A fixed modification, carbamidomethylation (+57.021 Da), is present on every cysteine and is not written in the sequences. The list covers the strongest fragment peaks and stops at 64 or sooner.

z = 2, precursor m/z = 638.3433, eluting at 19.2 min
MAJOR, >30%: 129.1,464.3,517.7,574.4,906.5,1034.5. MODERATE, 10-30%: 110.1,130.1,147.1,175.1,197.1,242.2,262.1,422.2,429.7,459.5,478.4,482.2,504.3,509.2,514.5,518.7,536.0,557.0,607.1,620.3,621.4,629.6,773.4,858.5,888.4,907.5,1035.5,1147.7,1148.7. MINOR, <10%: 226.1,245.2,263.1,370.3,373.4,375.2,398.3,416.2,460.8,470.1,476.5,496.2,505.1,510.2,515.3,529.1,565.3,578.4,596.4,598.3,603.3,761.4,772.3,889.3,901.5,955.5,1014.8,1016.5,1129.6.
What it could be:
* KLKGTEDELDK | very high
Theoretical neutral mass: 1274.6718 Da; Mass error: +0.2 ppm; Bond coverage: 7 of 10; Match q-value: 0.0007; Measured neutral mass: 1274.672 Da; Residues whose order the peaks leave open: G4-D7
Marked peaks: y1 (147.1) | y2 (262.1) | y3 (375.2) | y4 (504.3) | y8 (906.5) | y9 (1034.5) | y9++ (517.7) | y10 (1147.7) | y10++ (574.4) | b2 (242.2) | b3 (370.3) | b8 (901.5) | b10 (1129.6) | y1-H2O (129.1) | y2-NH3 (245.2) | y7-H2O++ (416.2) | y8-H2O (888.4) | y9-H2O (1016.5) | b10++ or y10-H2O++ (565.3) | precursor-H2O++ (629.6) | y8 13C (907.5) | y9 13C (1035.5) | y10 13C (1148.7)

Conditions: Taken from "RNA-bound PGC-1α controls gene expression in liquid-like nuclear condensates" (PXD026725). The sample under study is from Mus musculus. Digestion: trypsin. Fragment m/z values are accurate only to about 0.5.